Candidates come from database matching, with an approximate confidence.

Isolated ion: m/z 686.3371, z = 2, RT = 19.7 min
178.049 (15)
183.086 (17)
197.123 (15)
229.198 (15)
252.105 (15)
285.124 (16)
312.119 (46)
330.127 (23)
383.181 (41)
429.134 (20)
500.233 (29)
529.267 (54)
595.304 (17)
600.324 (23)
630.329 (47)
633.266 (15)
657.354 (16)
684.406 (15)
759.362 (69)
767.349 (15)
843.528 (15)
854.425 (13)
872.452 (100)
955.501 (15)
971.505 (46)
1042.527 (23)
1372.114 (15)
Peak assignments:
529.267 → y5
630.329 → y6 +T
759.362 → y7 +E
872.452 → y8 +L
971.505 → y9 +V
1042.527 → y10 +A
330.127 → b3 +EAE
500.233 → b5 +AV
854.425 → y8-H2O
312.119 → b3-H2O
595.304 → b6-H2O
Peptide call: EAEAVLETPDAAR - very high, 99%
Mods: none; Theoretical neutral mass: 1370.6678 Da; Precursor mass error: -5.9 ppm; Cleavages seen: 6 of 12; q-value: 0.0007; Stretches of unproven order: E1-E3, P9-R13

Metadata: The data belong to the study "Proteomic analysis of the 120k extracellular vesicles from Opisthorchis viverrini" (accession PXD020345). Source species: Opisthorchis viverrini. Vesicles from adult fluke culture medium purified by ultracentrifugation and an iodixanol gradient; trypsin shaving, sonication cargo release, Triton/SDS membrane solubilisation; in-gel digestion (5 slices); Eksigent nanoLC C18, TripleTOF 6600, positive mode, information-dependent acquisition. Recorded for this sample: material: 120k extracellular vesicles from adult worm excretory/secretory products; medium: RPMI 1640 with 1% glucose; extract: intravesicular cargo proteins (sonication release); fraction: gel slice 2. Enzyme: trypsin. Measurements were performed with TripleTOF 6600 as the instrument.